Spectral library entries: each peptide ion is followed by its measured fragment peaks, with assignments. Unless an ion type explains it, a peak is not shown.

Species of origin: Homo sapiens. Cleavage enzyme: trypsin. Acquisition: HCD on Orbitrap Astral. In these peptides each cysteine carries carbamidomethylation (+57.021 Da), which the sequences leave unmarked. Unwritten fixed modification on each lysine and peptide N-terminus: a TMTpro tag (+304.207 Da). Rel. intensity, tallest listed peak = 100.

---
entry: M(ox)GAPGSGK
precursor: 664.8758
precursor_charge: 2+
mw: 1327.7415
data:
- [877.515, 12, "y7"]
- [820.483, 7, "y6"]
- [749.449, 60, "y5"]
- [632.878, 100, "precursor-CH4SO²⁺"]
- [595.372, 7, "y3"]
- [580.310, 24, "b3"]
- [516.306, 26, "b3-CH4SO"]
- [509.267, 10, "b2"]
- [508.339, 11, "y2"]
- [452.248, 8, "b1"]
- [451.318, 14, "y1"]
- [445.273, 6, "b2-CH4SO"]
- [305.212, 11, "cleaved tag"]
Est. probability: 0.99

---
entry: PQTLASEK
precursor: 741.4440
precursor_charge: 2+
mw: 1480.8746
data:
- [1031.570, 25, "b7"]
- [952.559, 43, "y6"]
- [902.525, 23, "b6"]
- [851.517, 31, "y5"]
- [815.493, 75, "b5"]
- [744.456, 44, "b4"]
- [738.431, 48, "y4"]
- [726.449, 30, "b4-H2O"]
- [667.398, 69, "y3"]
- [631.373, 62, "b3"]
- [580.363, 20, "y2"]
- [530.326, 100, "b2"]
- [451.320, 57, "y1"]
- [305.215, 75, "cleaved tag"]
Est. probability: 0.99